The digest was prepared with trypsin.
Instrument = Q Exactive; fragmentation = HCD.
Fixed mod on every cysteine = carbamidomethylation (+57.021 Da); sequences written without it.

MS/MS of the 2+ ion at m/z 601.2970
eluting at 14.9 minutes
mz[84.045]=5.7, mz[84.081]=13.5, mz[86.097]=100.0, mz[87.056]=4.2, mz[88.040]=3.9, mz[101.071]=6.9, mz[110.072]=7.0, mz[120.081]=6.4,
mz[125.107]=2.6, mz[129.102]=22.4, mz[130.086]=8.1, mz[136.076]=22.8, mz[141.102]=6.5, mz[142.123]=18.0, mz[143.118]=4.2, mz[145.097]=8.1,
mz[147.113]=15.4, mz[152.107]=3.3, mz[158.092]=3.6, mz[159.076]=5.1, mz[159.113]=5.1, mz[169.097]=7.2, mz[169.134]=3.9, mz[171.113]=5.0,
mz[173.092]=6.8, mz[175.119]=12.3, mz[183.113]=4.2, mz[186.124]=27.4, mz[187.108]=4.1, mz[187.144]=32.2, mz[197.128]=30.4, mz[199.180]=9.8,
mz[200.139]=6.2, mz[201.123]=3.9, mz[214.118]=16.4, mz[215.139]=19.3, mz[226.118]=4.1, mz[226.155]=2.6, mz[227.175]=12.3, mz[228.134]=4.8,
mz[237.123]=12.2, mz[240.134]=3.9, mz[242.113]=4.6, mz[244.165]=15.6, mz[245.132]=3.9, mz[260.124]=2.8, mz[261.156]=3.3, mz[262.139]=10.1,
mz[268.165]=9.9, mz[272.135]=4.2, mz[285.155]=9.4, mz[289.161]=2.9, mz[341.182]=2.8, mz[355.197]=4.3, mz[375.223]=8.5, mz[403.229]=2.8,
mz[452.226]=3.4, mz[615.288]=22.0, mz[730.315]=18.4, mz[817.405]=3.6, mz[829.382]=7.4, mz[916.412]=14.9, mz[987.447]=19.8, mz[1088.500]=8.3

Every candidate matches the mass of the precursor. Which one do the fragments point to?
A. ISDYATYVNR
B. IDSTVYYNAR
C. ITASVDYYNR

Candidate C: ITASVDYYNR.

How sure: 99%
Fragment annotation:
y1+	175.119
y2+	289.161
y3+	452.226
y4+	615.288
y5+	730.315
y6+	829.382
y7+	916.412
y8+	987.447
y9+	1088.500
b2+	215.139
y1-NH3+	158.092
y2-NH3+	272.135
b2-H2O+	197.128
b3-H2O+	268.165
b4-H2O+	355.197
a2+	187.144
internal TA-CO	145.097
internal AS	159.076
internal SV-CO	159.113
internal SV-H2O	169.097
internal TA	173.092
internal SV	187.108
internal TAS-H2O	242.113
internal TAS	260.124
imm(L/I)	86.097
imm(N)	87.056
imm(D)	88.040
imm(Y)	136.076